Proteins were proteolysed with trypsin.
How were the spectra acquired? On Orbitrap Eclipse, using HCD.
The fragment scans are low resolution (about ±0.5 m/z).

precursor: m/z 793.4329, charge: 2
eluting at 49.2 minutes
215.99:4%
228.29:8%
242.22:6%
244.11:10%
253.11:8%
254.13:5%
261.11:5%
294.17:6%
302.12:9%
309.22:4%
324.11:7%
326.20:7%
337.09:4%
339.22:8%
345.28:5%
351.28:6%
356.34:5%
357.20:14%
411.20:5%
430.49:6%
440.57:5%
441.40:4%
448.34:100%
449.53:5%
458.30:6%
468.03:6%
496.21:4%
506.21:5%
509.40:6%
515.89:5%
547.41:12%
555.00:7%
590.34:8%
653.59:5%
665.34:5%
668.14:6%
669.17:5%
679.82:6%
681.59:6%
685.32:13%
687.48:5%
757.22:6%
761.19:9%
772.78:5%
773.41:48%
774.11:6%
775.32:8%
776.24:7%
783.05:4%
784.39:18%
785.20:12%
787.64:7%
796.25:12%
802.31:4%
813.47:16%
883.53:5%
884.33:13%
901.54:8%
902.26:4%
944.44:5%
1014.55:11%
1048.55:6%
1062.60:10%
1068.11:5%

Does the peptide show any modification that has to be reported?
No, there is none to report.

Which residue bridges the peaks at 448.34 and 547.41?
gap=99.07; residue=valine (V); residue mass=99.07

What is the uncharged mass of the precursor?
That works out to 1584.851 Da: (m/z − 1.00728) × 2.

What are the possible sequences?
{"KVETNLQPEVPGFK": "confident"}

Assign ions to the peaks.
294.17  y2
351.28  y3
448.34  y4
547.41  y5
773.41  y7
901.54  y8
1014.55  y9
228.29  b2
357.20  b3
458.30  b4
685.32  b6
813.47  b7
883.53  y8-H2O
339.22  b3-H2O
784.39  parent-H2O²⁺
449.53  y4 M+1

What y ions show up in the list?
y2, y3, y4, y5, y7, y8 and y9.

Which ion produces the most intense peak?
The ion y4 accounts for m/z 448.34: the last 4 residues (PGFK), charge 1+.